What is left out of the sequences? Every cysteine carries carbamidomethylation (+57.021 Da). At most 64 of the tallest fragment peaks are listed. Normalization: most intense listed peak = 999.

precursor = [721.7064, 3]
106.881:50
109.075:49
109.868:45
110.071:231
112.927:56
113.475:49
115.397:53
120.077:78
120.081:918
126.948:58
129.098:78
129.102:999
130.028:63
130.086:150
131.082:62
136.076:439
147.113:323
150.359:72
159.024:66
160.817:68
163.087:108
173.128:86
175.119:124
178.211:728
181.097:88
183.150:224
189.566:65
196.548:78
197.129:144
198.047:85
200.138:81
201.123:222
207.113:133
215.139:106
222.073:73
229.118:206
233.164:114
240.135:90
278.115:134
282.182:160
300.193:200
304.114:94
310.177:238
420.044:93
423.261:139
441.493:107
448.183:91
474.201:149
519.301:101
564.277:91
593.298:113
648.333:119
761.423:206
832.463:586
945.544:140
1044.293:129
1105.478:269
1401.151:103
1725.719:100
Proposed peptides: unknown

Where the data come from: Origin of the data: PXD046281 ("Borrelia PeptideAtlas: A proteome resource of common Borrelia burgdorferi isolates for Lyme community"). Material from Borreliella burgdorferi was analysed. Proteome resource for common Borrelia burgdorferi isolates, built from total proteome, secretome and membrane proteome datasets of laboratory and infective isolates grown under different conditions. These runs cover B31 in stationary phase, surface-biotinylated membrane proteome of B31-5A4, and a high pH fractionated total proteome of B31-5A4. Recorded for this sample: run type: fraction series; strain: B31-5A4; extract: total proteome, high pH reversed-phase fractionation; fraction: fraction 13.